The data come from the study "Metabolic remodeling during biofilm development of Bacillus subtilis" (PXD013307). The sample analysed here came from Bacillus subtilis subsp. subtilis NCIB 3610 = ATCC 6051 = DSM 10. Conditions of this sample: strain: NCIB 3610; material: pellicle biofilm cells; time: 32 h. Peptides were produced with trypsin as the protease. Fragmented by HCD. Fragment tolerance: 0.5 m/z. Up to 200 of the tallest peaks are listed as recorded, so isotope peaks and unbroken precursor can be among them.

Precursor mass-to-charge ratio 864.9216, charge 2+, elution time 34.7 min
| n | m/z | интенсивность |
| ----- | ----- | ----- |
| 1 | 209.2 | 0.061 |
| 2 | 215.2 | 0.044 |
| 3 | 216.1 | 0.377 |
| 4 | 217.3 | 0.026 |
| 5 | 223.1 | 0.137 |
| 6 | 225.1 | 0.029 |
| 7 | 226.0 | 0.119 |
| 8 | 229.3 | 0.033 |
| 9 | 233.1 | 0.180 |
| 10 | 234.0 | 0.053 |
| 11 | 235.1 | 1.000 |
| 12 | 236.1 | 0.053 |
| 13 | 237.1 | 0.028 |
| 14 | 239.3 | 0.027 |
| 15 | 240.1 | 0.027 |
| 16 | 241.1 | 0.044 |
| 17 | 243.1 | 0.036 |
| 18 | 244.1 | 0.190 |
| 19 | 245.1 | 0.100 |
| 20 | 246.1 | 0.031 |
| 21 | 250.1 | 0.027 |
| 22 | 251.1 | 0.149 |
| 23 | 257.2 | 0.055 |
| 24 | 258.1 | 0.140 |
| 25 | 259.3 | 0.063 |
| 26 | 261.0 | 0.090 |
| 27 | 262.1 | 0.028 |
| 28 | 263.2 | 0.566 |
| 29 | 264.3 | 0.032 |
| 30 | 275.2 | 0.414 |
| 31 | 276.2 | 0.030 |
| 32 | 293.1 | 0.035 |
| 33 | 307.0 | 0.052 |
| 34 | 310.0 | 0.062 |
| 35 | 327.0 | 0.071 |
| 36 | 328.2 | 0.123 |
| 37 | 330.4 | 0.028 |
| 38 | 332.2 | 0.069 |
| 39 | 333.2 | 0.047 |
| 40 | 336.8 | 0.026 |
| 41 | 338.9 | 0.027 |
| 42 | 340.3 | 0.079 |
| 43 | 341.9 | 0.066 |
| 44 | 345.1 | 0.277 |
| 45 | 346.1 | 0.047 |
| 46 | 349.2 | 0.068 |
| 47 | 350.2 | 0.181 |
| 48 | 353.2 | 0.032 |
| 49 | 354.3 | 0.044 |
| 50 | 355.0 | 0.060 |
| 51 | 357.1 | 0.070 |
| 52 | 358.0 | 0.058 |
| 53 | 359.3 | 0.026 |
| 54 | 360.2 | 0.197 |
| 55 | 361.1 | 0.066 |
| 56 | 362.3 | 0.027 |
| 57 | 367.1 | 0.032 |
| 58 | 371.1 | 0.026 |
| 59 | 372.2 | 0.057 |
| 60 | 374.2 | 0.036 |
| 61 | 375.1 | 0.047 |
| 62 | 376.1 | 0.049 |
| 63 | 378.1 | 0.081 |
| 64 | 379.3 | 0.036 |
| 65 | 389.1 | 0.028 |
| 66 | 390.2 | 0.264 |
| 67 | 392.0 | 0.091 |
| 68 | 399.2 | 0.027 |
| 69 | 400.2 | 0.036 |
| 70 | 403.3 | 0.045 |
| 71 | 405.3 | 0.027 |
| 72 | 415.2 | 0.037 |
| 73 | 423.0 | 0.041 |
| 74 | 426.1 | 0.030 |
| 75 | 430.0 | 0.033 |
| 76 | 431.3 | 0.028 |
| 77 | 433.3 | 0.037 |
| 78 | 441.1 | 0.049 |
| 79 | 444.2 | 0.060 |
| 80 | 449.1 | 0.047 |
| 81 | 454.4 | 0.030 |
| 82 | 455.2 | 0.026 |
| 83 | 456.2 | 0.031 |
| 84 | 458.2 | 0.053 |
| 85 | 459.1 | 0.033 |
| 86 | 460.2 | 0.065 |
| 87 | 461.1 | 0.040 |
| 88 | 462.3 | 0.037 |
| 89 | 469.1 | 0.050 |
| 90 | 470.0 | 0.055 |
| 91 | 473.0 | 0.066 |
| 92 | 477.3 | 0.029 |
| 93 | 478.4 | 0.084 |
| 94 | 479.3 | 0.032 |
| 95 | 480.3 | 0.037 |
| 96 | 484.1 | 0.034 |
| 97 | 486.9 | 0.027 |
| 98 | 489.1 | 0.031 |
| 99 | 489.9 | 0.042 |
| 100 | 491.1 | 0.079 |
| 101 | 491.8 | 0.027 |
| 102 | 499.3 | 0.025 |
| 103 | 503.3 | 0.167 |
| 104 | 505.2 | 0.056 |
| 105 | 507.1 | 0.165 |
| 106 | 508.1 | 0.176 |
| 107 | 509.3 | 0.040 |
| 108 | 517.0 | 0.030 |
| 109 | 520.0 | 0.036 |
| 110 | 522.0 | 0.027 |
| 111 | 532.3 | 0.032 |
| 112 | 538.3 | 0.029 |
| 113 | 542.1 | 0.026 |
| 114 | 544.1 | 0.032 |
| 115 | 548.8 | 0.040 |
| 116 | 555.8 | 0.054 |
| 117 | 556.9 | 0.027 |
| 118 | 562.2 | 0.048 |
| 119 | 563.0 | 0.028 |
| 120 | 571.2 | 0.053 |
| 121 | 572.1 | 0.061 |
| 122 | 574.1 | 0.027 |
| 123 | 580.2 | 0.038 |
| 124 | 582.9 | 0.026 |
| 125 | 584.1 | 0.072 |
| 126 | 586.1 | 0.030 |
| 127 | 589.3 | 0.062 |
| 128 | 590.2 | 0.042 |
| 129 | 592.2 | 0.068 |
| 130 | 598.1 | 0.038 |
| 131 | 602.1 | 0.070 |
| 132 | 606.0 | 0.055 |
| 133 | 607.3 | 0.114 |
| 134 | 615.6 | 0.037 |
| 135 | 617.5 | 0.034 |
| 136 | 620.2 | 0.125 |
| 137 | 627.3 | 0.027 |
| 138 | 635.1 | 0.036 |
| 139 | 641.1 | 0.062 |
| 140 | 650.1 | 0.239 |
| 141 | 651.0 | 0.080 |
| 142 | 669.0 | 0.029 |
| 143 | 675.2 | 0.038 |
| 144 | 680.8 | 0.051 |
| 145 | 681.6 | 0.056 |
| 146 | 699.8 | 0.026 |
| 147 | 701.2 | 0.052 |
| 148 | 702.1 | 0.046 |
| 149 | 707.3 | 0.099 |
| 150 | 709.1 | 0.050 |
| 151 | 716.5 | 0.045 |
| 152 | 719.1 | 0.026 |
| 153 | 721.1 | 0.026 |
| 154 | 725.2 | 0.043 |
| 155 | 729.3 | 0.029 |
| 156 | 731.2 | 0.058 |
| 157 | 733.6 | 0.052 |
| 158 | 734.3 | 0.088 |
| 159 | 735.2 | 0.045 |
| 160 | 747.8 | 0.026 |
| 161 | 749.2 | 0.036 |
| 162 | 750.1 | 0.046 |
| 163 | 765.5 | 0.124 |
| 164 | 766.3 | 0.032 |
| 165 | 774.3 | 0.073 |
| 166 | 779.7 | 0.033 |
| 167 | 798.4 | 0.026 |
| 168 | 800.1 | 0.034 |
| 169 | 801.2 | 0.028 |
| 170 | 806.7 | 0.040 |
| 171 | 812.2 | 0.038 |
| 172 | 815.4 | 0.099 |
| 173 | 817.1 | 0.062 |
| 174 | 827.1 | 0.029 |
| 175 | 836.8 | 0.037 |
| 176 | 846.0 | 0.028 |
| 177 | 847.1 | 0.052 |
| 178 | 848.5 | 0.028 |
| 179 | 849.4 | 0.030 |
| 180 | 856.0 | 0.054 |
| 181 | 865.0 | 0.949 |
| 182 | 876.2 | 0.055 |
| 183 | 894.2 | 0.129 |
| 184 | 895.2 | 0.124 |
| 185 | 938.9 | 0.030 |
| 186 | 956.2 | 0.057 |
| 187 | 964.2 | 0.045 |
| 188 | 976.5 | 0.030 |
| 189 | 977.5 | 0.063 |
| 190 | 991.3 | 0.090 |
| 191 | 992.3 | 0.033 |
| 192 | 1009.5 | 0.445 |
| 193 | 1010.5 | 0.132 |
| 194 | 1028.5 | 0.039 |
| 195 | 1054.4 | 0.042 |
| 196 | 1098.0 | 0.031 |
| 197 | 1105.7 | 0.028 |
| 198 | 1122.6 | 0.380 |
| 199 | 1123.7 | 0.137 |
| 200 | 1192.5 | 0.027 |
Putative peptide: VYSQEIDEDFIDKK (0.99)
Formula: C77H117N17O28
Calculated mass: 1727.8254 Da
Error: +1.9 ppm
Matched intensity: 28%
Backbone bonds with an ion: 9 of 13
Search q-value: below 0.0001
Protein match: Putative uncharacterized protein YvcB (yvcB, O06966)
Position in protein: 527-540
Precursor neutral mass: 1727.829 Da
Order not fixed by the main ion series: Q4-E5, D7-E8, D9-F10
Annotation:
| m/z | ion |
|---|---|
| 275.2 | y2 |
| 390.2 | y3 |
| 503.3 | y4 |
| 765.5 | y6 |
| 1009.5 | y8 |
| 1122.6 | y9 |
| 734.3 | y12^2 |
| 815.4 | y13^2 |
| 263.2 | b2 |
| 350.2 | b3 |
| 607.3 | b5 |
| 332.2 | b3-H2O |
| 460.2 | b4-H2O |
| 589.3 | b5-H2O |
| 235.1 | a2 |
| 766.3 | y6 M+1 |
| 1010.5 | y8 M+1 |
| 1123.7 | y9 M+1 |